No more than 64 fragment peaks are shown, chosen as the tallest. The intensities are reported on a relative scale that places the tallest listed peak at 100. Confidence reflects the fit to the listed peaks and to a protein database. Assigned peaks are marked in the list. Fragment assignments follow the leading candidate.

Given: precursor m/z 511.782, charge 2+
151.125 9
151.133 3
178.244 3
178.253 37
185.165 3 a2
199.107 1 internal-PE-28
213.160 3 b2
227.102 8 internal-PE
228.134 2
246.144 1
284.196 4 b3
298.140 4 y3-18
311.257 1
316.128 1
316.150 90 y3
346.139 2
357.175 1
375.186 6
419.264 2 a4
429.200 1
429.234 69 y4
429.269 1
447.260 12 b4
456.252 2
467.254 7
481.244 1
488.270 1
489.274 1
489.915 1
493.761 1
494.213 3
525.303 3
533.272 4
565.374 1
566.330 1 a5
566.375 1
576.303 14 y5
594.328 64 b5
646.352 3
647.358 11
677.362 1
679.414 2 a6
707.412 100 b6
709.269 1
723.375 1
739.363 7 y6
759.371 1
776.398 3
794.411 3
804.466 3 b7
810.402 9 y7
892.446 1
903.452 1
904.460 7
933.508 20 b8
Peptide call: VLAYFLPEA
Certainty: very strong, 99%
Not ruled out: none
PTMs: none | Calculated monoisotopic mass: 1021.5484 Da | Intensity explained: 76% | Bonds covered: 7 of 8 | Protein: DNA replication licensing factor MCM2 (MCM2, P49736) | Position in protein: 243-251 | Taxon: Homo sapiens | Measured neutral mass: 1021.549 Da | Stretches of unproven order: V1-L2
Probable co-eluting peptide: NLASFIEQV [z=2] - b2 228.134, y2 246.144, y3 375.186, y4 488.270, b5 533.272, b6 646.352, b8 903.452

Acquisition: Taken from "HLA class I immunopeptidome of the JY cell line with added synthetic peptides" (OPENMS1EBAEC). Material from Homo sapiens was analysed. HLA class I immunopeptidome of the JY cell line was measured with synthetic tumor-associated peptides (TUMAPs) spiked in at different amounts. The design is a dilution series of the added peptides with triplicate runs per level. Experimental condition: strain: JY cell line. Enzyme field: none; sample not digested. Acquired with CID fragmentation.